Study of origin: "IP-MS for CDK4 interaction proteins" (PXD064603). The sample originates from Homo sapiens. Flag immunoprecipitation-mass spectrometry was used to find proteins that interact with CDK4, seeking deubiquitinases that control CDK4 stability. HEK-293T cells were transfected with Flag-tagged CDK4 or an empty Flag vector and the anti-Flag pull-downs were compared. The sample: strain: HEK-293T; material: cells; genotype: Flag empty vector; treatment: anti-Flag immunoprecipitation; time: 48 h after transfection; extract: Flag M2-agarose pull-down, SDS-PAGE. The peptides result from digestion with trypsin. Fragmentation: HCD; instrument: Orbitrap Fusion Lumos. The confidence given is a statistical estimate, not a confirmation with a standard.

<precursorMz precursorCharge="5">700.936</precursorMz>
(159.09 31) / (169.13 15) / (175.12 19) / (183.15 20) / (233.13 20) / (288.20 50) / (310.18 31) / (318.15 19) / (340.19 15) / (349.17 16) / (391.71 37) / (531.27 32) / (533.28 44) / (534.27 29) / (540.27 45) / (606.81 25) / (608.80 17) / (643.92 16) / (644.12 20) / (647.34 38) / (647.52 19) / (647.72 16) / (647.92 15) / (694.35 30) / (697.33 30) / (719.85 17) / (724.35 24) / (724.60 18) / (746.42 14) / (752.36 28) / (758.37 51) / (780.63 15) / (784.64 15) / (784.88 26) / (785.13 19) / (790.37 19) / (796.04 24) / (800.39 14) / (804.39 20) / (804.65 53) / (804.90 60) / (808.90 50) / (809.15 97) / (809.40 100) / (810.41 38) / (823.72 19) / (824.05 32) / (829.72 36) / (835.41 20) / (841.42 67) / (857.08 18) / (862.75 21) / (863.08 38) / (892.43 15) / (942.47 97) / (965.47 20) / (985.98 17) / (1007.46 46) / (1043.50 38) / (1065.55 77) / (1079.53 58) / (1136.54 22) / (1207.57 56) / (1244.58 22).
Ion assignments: y1 (175.12); y2 (288.20); y5 (694.35); y6 (841.42); y7 (942.47); y8 (1079.53); y8^2 (540.27); y9^2 (608.80); b2 (318.15); b5 (697.33); b5^2 (349.17); y8-H2O^2 (531.27); b13-H2O^2 (790.37); int(PIE) (340.19); int(PIEHG) (534.27); immonium W (159.09)
Candidate: [Carbamidomethyl]-YPIEHGIVTNWDDMEKIWHHTFYNELR (very low); or YPIEHGIVTNWDDM[Carbamidomethyl]EKIWHHTFYNELR (very low); or YPIEHGIVTNWD[Carbamidomethyl]DMEKIWHHTFYNELR (very low); or YPIEHGIVTNWDD[Carbamidomethyl]MEKIWHHTFYNELR (very low)
These differ only in where the modification sits.
Observed mass: 3499.644 Da